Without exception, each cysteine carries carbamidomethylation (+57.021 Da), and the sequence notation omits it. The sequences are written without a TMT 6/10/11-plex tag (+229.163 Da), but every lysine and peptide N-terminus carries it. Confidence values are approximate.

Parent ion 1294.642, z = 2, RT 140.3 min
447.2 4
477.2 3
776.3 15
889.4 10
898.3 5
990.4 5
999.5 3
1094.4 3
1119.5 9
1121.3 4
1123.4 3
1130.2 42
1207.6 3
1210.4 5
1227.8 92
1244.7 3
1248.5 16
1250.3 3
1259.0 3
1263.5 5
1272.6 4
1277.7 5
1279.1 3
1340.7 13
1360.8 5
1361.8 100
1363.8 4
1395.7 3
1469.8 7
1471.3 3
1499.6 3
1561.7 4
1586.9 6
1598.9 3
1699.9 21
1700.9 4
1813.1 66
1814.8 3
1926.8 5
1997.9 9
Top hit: M[Oxidation]YSYVTEELPQLINANFPVD
How sure: very strong, 99%
Modifications: oxidation on M1; Share of listed intensity explained: 84%; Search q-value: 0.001; Protein match: S-formylglutathione hydrolase (Esd, Q9R0P3); Protein positions: 120-139; Measured neutral mass: 2587.269 Da
Peaks accounted for:
477.2 → y(4)
776.3 → y(7)
1130.2 → y(10)
1227.8 → y(11)
1340.7 → y(12)
1469.8 → y(13)
1598.9 → y(14)
990.4 → b(6)
1119.5 → b(7)
1248.5 → b(8)
1361.8 → b(9)
1586.9 → b(11)
1813.1 → b(13)
1926.8 → b(14)
1997.9 → b(15)
889.4 → y(8) or b(5)
1699.9 → y(15) or b(12)

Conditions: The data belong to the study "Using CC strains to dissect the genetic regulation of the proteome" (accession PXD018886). The sample was obtained from Mus musculus. Experimental condition: material: liver; strain: Collaborative Cross inbred strains (mixed); mixed: 10 Collaborative Cross mice of both sexes plus pooled reference channel. The proteins had been digested by trypsin. Run on Orbitrap Fusion Lumos, fragmented with CID. Fragment tolerance: 0.5 m/z.